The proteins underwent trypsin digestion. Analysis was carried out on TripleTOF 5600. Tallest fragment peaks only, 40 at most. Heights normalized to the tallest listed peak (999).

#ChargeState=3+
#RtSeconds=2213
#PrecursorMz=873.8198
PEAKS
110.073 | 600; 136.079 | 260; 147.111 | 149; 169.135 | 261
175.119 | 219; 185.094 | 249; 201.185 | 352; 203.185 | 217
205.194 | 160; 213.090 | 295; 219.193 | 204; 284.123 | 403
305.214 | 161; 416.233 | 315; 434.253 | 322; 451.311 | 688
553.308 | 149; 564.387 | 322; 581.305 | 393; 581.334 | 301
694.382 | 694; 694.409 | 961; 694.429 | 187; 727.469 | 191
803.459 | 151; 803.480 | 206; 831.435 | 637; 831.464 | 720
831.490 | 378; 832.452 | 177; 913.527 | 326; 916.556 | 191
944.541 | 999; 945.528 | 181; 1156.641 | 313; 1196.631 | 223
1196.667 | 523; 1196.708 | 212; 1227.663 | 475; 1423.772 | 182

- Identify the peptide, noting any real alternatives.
  (itraq8)-EFLHLPDAPVPSVGEYLK(itraq8) - near certain

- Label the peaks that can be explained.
  110.073 [Imm-H] | 284.123 [internal PDA] | 305.214 [intact tag] | 416.233 [b4^2] | 434.253 [b1] | 451.311 [y1] | 581.334 [b2] | 694.409 [b3] | 727.469 [y3] | 831.464 [b4] | 913.527 [y5] | 916.556 [a5] | 944.541 [b5] | 1156.641 [b7] | 1196.667 [y8] | 1227.663 [b8] | 1423.772 [b10]

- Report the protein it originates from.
  Amine oxidase domain-containing protein (PAOX, A0ABI7X9X9), residues 144 to 161.